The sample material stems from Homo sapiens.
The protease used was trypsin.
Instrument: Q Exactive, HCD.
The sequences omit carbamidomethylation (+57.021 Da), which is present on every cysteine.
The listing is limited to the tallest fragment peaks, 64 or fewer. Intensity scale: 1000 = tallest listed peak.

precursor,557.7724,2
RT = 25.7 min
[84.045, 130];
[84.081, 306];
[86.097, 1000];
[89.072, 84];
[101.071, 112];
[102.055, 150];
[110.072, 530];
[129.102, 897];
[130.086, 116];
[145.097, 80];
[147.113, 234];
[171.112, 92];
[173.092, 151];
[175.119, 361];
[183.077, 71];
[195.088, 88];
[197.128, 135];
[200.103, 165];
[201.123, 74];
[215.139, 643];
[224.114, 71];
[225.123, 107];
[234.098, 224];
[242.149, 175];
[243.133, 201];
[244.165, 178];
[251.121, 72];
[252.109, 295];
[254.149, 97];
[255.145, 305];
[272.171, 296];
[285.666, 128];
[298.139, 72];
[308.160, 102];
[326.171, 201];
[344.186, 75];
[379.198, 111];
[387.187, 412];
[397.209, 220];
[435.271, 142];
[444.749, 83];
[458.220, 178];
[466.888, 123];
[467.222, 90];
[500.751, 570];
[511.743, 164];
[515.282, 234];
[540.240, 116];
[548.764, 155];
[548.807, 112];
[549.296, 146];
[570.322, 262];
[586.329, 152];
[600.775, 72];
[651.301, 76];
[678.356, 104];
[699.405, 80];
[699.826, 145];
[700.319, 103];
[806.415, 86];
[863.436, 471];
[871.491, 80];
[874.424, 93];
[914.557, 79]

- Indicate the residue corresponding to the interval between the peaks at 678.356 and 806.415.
  Gap 128.059: glutamine (Q), residue mass 128.059.

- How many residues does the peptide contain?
  Residues: 10.

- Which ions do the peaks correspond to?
  y1 at 175.12, y3 at 435.27, y5 at 678.36, y6 at 806.42, y7 at 863.44, y8(2+) at 500.75, b3 at 252.11, b3-H2O at 234.10, a3 at 224.11, prec-H2O(2+) at 548.76, Imm-Q-NH3 at 84.05, Imm-L/I at 86.10, Imm-Q at 101.07, Imm-H at 110.07

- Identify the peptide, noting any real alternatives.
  {"GGHGQQDLFR": "99%"}

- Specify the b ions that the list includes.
  b3.

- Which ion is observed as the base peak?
  It is Imm-L/I at m/z 86.097: the immonium ion of leucine or isoleucine.

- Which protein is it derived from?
  TBC1 domain family member 10A (TBC1D10A, Q9BXI6), residues 172 to 181.

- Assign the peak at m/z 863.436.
  m/z 863.436: y7, the last 7 residues (GQQDLFR), charge 1+.